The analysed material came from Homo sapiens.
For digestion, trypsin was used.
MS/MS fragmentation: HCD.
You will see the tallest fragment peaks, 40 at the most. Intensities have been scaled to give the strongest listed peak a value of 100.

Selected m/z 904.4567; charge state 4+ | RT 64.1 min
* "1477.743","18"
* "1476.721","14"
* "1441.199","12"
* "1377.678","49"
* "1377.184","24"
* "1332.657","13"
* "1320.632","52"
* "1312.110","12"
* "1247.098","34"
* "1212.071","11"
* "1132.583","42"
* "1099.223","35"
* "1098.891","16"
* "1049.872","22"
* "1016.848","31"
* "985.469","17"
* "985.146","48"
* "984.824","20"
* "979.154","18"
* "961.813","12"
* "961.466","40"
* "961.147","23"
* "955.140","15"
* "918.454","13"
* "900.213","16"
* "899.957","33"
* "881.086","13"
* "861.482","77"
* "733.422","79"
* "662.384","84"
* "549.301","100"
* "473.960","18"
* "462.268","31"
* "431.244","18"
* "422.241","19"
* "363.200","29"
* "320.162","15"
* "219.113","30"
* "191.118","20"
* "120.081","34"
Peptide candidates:
* FATFVFNVFDENKDGRIEFSEFIQALSVTSR picked at isotope +1 (fairly confident)
Molecular formula: C166H245N41O50; Theoretical neutral mass: 3612.7889 Da; Source protein: Neuronal calcium sensor 1 (NCS1, P62166); Residues: 64-94; Taxon: Homo sapiens; Order not fixed by the main ion series: F1-A2, F6-E21, T29-R31
Identified fragments:
y5	549.301
y6	662.384
y7	733.422
y8	861.482
b22 2+	1320.632
b23 2+ iso1	1377.678
y29 3+	1132.583
y28 3+ iso1	1099.223
imm. F	120.081
b21 2+	1247.098
parent-NH3 4+	899.957
y26 3+	1016.848
y4	462.268
b2	219.113
y3	363.200
b23 2+	1377.184
b24 3+	961.147
y27 3+	1049.872
b25 3+	984.824
a2	191.118
y8-H2O 2+	422.241
y8 2+	431.244
y28 3+	1098.891
parent-NH3 4+ iso1	900.213
b3	320.162
b25 2+	1476.721
b23 3+	918.454
b22-NH3 2+	1312.110
b24 2+	1441.199